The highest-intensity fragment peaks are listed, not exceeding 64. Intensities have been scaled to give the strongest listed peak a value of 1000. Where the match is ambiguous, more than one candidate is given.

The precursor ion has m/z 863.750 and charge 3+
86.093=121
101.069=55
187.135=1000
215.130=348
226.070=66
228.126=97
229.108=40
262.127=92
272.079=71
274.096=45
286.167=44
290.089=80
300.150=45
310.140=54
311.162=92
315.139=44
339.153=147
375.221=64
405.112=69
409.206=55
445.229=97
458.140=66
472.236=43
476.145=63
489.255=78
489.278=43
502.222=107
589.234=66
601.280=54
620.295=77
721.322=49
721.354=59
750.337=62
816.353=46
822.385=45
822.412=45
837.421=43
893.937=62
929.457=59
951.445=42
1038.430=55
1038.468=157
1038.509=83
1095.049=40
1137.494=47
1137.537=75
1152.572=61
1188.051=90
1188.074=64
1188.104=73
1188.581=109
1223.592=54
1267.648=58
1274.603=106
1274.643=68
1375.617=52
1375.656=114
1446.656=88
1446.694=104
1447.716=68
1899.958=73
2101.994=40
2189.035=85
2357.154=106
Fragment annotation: 375.221 = y3, 620.295 = y5, 721.354 = y6, 822.412 = y7, 951.445 = y8, 1038.468 = y9, 1137.537 = y10, 1274.603 = y11, 1375.656 = y12, 1446.694 = y13, 837.421 = y15²⁺, 893.937 = y16²⁺, 1899.958 = y17, 2189.035 = y20, 1095.049 = y20²⁺, 1152.572 = y21²⁺, 1188.074 = y22²⁺, 472.236 = y4-NH3, 2357.154 = y22-H2O, 1188.581 = y22²⁺+i
Top candidate: TLADSSDILNIATHVSETTMNLDK
Estimated probability: 99%
Modified residues: none
Monoisotopic mass: 2588.2640 Da
Share of listed intensity explained: 27%
Backbone bonds with an ion: 16 of 23
From protein: HAMP domain-containing protein (EGW01_07330, A0A3N5CDI0)
Location: 535-558
Organism: Helicobacter pylori

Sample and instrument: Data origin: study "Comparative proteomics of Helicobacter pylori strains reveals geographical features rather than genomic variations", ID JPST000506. Sample details: organism: Helicobacter pylori. The peptides come from proteins digested with trypsin.